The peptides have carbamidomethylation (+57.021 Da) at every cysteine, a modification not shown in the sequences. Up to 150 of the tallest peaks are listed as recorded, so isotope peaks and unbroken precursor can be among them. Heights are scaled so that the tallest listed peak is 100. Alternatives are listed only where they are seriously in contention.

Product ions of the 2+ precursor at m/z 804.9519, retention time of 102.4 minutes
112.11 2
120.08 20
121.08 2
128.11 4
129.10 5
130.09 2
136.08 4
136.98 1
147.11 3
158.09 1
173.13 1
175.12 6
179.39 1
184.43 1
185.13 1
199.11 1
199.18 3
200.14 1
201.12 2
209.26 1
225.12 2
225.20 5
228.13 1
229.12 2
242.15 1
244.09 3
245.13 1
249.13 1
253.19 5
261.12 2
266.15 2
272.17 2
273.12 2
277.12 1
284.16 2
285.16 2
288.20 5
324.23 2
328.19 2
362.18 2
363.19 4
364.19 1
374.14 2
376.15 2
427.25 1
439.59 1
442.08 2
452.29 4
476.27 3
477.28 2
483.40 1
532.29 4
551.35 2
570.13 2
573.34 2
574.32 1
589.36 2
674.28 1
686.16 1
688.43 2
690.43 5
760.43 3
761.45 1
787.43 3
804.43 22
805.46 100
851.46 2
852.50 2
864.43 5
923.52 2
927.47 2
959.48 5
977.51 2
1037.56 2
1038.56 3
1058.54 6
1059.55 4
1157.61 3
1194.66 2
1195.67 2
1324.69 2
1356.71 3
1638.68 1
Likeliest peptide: (+26.02)-ILAQVVGDVDTSLPR
Confidence: 0.85
Modified residues: an acetaldehyde adduct on the N-terminus; Monoisotopic mass: 1607.8883 Da; Share of listed intensity explained: 17%; Source protein: 116 kDa U5 small nuclear ribonucleoprotein component (Eftud2, O08810); Species: Mus musculus; Observed mass: 1607.889 Da
Fragment assignments: 175.12 = y1 | 272.17 = y2 | 573.34 = y5 | 787.43 = y7 | 959.48 = y9 | 1058.54 = y10 | 1157.61 = y11 | 1356.71 = y13 | 253.19 = b2 | 324.23 = b3 | 452.29 = b4 | 551.35 = b5 | 158.09 = y1-NH3 | 690.43 = b7-NH3 | 112.11 = a1 | 225.20 = a2 | 1059.55 = y10 M+1

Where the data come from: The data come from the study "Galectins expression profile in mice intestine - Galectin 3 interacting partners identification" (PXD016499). Sample: Mus musculus. Sample conditions: strain: C57BL/6; material: jejunum enterocytes. The protease used was trypsin. Fragmentation was carried out by HCD.